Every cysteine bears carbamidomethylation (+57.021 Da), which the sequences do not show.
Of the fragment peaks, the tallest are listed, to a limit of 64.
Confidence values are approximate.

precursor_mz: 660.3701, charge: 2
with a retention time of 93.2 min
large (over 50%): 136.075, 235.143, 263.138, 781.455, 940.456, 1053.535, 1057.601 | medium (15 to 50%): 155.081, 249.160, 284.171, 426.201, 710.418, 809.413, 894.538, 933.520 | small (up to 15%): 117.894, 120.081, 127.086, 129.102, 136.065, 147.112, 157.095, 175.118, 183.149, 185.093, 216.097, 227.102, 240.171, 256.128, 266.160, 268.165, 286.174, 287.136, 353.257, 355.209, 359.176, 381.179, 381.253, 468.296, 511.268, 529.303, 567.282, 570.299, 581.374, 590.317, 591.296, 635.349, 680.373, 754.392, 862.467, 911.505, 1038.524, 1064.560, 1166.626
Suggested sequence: YVYIAELLAHK
How sure: 0.99
Elemental formula: C64H98N14O16
Error: -2.2 ppm
Explained intensity: 55%
Bond coverage: 9 of 10
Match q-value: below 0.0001
Residues the ladder does not order: Y1-V2
Fragment matches: 235.14 -> a2; 781.46 -> y7; 1057.60 -> y9; 136.08 -> Y immonium; 263.14 -> b2; 894.54 -> y8; 426.20 -> b3; 284.17 -> y2; 710.42 -> y6; 529.30 -> y9²⁺; 355.21 -> y3; 468.30 -> y4; 129.10 -> y1-H2O; 581.37 -> y5; 147.11 -> y1; 266.16 -> y2-H2O

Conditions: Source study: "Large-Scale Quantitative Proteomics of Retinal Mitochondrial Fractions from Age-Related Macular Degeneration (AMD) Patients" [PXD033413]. This one is from Homo sapiens. Recorded for this sample: material: retinal pigment epithelium, organelle-enriched fraction; clinical group: early AMD (Minnesota Grading System stage 2). Proteolysis was carried out with trypsin. The peptides were measured on Orbitrap Fusion Lumos.